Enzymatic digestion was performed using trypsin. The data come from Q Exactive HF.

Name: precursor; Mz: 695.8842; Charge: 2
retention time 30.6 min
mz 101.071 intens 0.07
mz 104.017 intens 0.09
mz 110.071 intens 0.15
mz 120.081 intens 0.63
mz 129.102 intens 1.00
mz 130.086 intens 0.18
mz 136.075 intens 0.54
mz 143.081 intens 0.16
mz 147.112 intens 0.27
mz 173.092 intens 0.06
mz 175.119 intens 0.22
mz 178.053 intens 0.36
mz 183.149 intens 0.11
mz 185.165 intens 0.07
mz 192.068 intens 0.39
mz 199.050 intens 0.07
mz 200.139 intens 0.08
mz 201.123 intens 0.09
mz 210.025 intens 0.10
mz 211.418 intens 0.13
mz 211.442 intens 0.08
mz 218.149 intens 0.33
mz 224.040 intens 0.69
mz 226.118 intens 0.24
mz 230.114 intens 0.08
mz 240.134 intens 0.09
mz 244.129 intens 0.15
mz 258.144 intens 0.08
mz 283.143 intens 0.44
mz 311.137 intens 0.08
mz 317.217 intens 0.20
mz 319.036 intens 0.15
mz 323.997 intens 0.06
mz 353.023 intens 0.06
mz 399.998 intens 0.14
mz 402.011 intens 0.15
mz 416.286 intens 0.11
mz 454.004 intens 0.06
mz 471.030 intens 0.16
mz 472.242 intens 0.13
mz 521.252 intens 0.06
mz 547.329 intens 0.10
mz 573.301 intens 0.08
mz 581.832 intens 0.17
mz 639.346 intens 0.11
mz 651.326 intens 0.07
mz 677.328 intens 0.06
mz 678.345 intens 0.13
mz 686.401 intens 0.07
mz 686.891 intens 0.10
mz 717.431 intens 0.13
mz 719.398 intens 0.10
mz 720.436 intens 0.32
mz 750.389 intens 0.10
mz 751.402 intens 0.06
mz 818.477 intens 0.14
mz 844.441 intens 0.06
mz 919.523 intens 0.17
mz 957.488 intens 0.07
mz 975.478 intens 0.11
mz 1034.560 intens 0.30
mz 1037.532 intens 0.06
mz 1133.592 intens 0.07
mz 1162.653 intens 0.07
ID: LDKDTTGLMVVAK
Estimated probability: 0.99
Theoretical neutral mass: 1389.7538 Da | Precursor mass error: +0.1 ppm | Cleavages seen: 11 of 12 | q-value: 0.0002 | Neutral mass: 1389.754 Da | Order not fixed by the main ion series: G7-L8
Assigned peaks: 129.102: y1-H2O, 130.086: y1-NH3, 147.112: y1, 200.139: y2-H2O, 201.123: a2, 218.149: y2, 317.217: y3, 416.286: y4, 472.242: b4, 547.329: y5, 581.832: y11(2+), 639.346: y12(2+), 686.891: precursor-H2O(2+), 717.431: y7, 818.477: y8, 844.441: b8, 919.523: y9, 957.488: b9-H2O, 975.478: b9, 1034.560: y10, 1162.653: y11